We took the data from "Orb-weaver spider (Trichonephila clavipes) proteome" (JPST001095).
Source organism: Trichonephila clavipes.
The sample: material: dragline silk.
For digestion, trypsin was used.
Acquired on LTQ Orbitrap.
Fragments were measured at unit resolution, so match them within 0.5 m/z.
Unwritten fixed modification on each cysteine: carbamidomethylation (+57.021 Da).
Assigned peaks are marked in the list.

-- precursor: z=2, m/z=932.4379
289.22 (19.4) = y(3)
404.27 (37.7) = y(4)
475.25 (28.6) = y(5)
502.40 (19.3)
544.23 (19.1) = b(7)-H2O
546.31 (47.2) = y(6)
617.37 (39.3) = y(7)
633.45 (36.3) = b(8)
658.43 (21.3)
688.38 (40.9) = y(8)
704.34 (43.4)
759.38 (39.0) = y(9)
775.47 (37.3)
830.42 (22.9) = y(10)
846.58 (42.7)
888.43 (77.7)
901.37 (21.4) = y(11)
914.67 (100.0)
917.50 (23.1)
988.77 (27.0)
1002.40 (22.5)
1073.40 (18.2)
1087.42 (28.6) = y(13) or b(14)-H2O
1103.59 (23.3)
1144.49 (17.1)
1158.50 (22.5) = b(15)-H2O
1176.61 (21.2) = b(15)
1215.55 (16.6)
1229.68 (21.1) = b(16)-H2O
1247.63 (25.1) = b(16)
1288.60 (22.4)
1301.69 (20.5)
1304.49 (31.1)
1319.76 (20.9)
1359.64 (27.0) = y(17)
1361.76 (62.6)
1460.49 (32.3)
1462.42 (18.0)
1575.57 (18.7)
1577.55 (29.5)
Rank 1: GGYGGLGAGSDAAAAAAAADGGR, 98%
Calculated monoisotopic mass: 1862.8507 Da
Mass error: +5.6 ppm
Matched intensity: 40%
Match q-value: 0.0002
Species: Trichonephila clavipes
Neutral mass: 1862.861 Da
Order taken from the database: G1-L6, G7-A8, G9-A12, G21-R23